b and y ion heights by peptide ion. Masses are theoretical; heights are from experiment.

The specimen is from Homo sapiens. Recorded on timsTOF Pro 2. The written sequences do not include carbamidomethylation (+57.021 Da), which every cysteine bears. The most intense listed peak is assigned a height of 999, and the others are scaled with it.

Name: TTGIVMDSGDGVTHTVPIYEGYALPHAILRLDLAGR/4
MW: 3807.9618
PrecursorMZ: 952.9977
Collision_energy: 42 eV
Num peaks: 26
203.103 315 b2
260.124 720 b3
373.208 423 b4
416.262 576 y4
472.277 864 b5
603.317 189 b6
666.399 819 y12 2+
686.314 621 b14 2+
718.344 270 b7
722.941 288 y13 2+
736.838 315 b15 2+
758.460 90 y14 2+
868.502 567 y16 2+
933.023 396 y17 2+
1014.555 234 y18 2+
1034.446 225 b11
1071.097 99 y19 2+
1119.623 999 y20 2+
1169.157 360 y21 2+
1219.681 189 y22 2+
1288.211 207 y23 2+
1338.735 117 y24 2+
1416.780 468 y26 2+
1472.669 198 b15
1571.737 99 b16
1669.354 216 y31 2+

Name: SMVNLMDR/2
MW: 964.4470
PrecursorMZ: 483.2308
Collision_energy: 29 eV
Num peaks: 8
219.080 509 b2
318.148 172 b3
421.186 258 y3
534.270 529 y4
545.275 199 b5
648.313 999 y5
747.382 715 y6
878.422 278 y7

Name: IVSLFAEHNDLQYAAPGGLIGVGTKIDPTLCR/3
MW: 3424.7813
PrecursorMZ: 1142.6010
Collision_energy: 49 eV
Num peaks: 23
501.774 622 y8 2+
560.344 825 b5
630.342 956 y11 2+
646.334 709 y5
658.853 767 y12 2+
765.883 999 b13 2+
874.445 319 y7
877.485 594 y17 2+
897.483 145 b8
1011.526 348 b9
1030.054 608 y20 2+
1160.609 159 y10
1265.160 145 y24 2+
1316.699 159 y12
1333.690 188 y25 2+
1367.695 174 b12
1390.734 362 b27 2+
1398.211 159 y26 2+
1433.729 333 y27 2+
1507.264 145 y28 2+
1530.759 333 b13
1601.796 376 b14
1672.833 420 b15

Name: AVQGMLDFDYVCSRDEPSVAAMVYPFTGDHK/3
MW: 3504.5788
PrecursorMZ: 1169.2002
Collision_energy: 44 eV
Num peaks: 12
299.171 905 b3
487.233 484 b5
715.344 718 b7
801.389 187 y7
862.413 999 b8
964.452 172 y8
1063.521 624 y9
1194.561 406 y10
1322.594 609 y23 2+
1396.128 531 y24 2+
1453.642 859 y25 2+
1604.215 172 y28 2+

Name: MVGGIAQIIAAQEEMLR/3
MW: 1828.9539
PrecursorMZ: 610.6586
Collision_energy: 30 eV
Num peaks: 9
529.280 999 b6
548.286 341 y4
651.348 772 y11 2+
657.339 568 b7
677.329 794 y5
770.423 250 b8
805.387 227 y6
876.424 772 y7
947.461 250 y8

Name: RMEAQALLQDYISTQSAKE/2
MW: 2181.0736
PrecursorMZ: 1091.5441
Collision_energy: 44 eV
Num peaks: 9
276.155 280 y2
434.225 360 y4
562.283 626 y5
750.363 999 y7
1041.551 293 b9
1156.578 133 b10
1269.596 133 y11
1432.725 280 b12
1519.757 160 b13

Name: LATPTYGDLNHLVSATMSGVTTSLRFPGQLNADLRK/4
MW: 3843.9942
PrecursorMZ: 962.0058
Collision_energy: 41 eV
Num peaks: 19
286.176 579 b3
416.298 592 y3
602.362 506 y5
698.367 938 b13 2+
716.405 518 y6
829.489 271 y7
909.005 851 y16 2+
936.962 629 b18 2+
958.539 839 y17 2+
987.050 567 y18 2+
1030.566 469 y19 2+
1096.086 345 y20 2+
1111.622 160 y10
1146.610 123 y21 2+
1182.129 814 y22 2+
1225.645 456 y23 2+
1275.179 801 y24 2+
1331.721 999 y25 2+
1599.838 136 y30 2+

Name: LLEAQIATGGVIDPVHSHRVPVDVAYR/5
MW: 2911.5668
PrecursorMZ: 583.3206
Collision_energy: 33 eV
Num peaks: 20
356.218 799 b3
410.222 165 y7 2+
427.255 324 b4
508.288 282 y4
537.806 379 y9 2+
555.314 379 b5
606.336 413 y10 2+
623.315 613 y5
649.852 310 y11 2+
668.398 179 b6
718.381 331 y12 2+
739.435 172 b7
767.916 310 y13 2+
807.946 737 b16 2+
816.442 999 y14 2+
819.436 324 y7
873.955 344 y15 2+
918.504 186 y8
930.497 675 y16 2+
980.032 420 y17 2+

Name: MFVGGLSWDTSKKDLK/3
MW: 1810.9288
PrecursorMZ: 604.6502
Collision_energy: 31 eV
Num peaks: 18
260.197 166 y2
279.116 999 b2
410.250 780 y7 2+
467.764 864 y8 2+
492.228 323 b5
503.319 468 y4
560.803 239 y9 2+
604.320 708 y10 2+
605.312 666 b6
631.414 666 y5
689.372 468 y12 2+
717.883 937 y13 2+
718.446 489 y6
767.417 531 y14 2+
819.493 468 y7
840.951 833 y15 2+
934.520 531 y8
1434.759 239 y13

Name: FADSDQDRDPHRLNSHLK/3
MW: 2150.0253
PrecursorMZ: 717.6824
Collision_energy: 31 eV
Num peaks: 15
397.256 58 y3
536.199 118 b5
551.317 999 y9 2+
598.331 24 y5
608.831 113 y10 2+
686.881 137 y11 2+
711.415 84 y6
779.284 120 b7
808.424 127 y13 2+
877.896 108 b15 2+
946.425 110 b16 2+
966.967 58 y16 2+
1002.486 135 y17 2+
1002.967 144 b17 2+
1050.412 120 b9

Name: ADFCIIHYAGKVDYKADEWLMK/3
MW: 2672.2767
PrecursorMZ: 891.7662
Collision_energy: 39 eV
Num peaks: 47
187.071 247 b2
278.153 322 y2
334.140 354 b3
391.237 285 y3
494.170 301 b4
510.763 242 y8 2+
574.763 210 b10 2+
577.317 279 y4
592.294 269 y9 2+
607.254 435 b5
638.811 129 b11 2+
649.808 247 y10 2+
688.345 451 b12 2+
699.342 279 y11 2+
706.359 338 y5
720.339 478 b6
745.858 430 b13 2+
763.390 360 y12 2+
791.900 59 y13 2+
821.386 129 y6
827.390 145 b14 2+
827.419 118 y14 2+
857.397 247 b7
891.438 113 b15 2+
892.423 999 y7
908.951 70 y15 2+
926.956 64 b16 2+
977.480 360 y16 2+
984.470 54 b17 2+
1020.461 145 b8
1020.518 145 y8
1034.022 370 y17 2+
1048.991 247 b18 2+
1090.564 64 y18 2+
1091.498 263 b9
1142.031 403 b19 2+
1148.519 124 b10
1170.579 311 y19 2+
1183.582 145 y9
1198.573 59 b20 2+
1244.114 231 y20 2+
1264.093 252 b21 2+
1276.614 311 b11
1298.609 333 y10
1375.683 59 b12
1397.677 54 y11
1490.710 376 b13

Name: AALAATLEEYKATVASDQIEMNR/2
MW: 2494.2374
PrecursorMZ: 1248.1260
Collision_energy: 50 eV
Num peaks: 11
327.203 227 b4
398.240 227 b5
420.202 999 y3
549.245 818 y4
790.388 250 y6
992.447 999 y8
1033.520 250 b10
1162.552 227 y10
1232.652 227 b12
1263.600 227 y11
1462.732 931 y13